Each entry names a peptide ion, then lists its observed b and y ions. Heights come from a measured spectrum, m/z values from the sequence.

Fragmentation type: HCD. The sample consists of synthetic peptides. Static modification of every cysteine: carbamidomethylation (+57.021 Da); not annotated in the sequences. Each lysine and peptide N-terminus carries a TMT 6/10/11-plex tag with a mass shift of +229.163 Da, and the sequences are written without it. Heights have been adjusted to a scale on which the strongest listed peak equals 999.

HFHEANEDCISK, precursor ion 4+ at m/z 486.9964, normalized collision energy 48
184.118	10	b1++
326.182	430	b3++
367.229	629	b1
368.715	20	y4++
376.276	390	y1
390.703	539	b4++
426.228	240	y5++
463.308	999	y2
483.243	150	b6++
514.298	509	b2
547.771	30	y7++
576.392	60	y3
605.278	20	b8++
651.356	110	b3
780.399	40	b4
851.436	20	b5

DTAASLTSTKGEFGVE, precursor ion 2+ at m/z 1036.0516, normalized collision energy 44
148.060	40	y1
247.129	10	y2
345.197	999	b1
446.245	370	b2
517.282	390	b3
588.319	310	b4
675.351	350	b5
717.914	20	b10++
788.435	100	b6
810.946	20	b12++
889.483	60	b7
976.515	10	b8
994.541	30	y7
1077.562	10	b9
1095.588	20	y8

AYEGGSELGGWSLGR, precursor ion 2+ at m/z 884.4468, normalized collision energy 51
175.119	480	y1
232.140	150	y2
301.207	999	b1
345.224	80	y3
432.257	60	y4
464.271	310	b2
593.313	250	b3
618.336	20	y5
650.335	150	b4
675.357	10	y6
707.356	190	b5
732.379	30	y7
794.388	150	b6
845.463	20	y8
923.431	160	b7
1036.515	20	b8
1093.536	20	b9

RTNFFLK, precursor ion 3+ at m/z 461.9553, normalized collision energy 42
193.639	70	b1++
244.163	50	b2++
301.185	180	b3++
374.719	160	b4++
376.276	999	y1
386.271	50	b1
448.253	190	b5++
487.319	40	b2
489.360	799	y2
504.795	40	b6++
601.362	80	b3
636.428	240	y3
748.430	90	b4
783.497	30	y4
895.499	70	b5
897.540	20	y5
998.587	20	y6
1008.583	30	b6

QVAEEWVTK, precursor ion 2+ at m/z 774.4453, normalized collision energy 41
358.229	999	b1
376.276	330	y1
457.297	420	b2
477.323	420	y2
528.334	280	b3
576.392	190	y3
657.377	370	b4
762.471	130	y4
786.419	480	b5
891.514	60	y5
972.499	120	b6
1020.556	30	y6
1071.567	50	b7
1091.593	50	y7
1172.615	10	b8
1190.662	30	y8

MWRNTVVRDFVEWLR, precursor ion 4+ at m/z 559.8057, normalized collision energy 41
175.119	999	y1
288.203	127	y2
352.199	206	b3++
361.211	238	b1
409.221	79	b4++
424.911	79	b8+++
459.745	127	b5++
463.254	333	b9+++
474.282	412	y3
509.279	143	b6++
512.277	48	b10+++
545.299	159	b11+++
547.290	111	b2
558.813	111	b7++
560.799	48	y8++
588.314	444	b12+++
603.325	523	y4
610.333	127	y9++
636.863	32	b8++
650.340	143	b13+++
659.867	111	y10++
688.035	48	b14+++
694.377	349	b9++
702.393	190	y5
703.391	79	b3
710.391	190	y11++
767.412	174	y12++
767.911	159	b10++
817.434	48	b4
849.462	174	y6
881.967	143	b12++
964.489	95	y7